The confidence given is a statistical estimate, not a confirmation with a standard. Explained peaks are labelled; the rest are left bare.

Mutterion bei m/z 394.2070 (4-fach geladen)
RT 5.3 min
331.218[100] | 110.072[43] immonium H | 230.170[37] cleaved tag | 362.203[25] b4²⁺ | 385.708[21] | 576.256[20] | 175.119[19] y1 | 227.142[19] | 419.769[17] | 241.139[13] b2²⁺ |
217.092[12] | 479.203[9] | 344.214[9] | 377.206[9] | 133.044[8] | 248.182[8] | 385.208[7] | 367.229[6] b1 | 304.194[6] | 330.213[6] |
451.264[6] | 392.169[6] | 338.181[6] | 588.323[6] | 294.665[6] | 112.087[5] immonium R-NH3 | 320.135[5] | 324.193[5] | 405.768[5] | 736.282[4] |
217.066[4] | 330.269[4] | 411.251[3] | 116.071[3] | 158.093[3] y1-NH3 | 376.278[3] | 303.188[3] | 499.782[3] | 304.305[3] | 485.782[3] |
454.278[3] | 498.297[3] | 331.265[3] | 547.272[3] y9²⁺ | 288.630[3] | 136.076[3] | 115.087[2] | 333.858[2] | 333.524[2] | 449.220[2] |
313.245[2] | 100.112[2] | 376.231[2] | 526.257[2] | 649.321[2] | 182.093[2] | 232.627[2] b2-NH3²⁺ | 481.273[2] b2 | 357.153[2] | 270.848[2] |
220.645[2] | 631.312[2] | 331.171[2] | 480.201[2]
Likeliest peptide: [+229.1629]-HNLELTMAEMR (prob. 0.85)
Precursor mass error: +2.1 ppm; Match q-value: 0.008; Protein match: Zinc finger, MYND-type containing 8 (Zmynd8, A0A8I5XZV4); Organism: Rattus norvegicus; Measured neutral mass: 1572.799 Da; Residues whose order the peaks leave open: L3-E4, L5-M10

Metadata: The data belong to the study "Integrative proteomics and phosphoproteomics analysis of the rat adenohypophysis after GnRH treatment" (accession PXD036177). This one is from Rattus norvegicus. Sample details: material: adenohypophysis; multiplexed conditions: negative control and GnRH (gonadorelin) treated. Digestion enzyme: trypsin. Mass spectrometer: Q Exactive HF. Fragmentation method: HCD.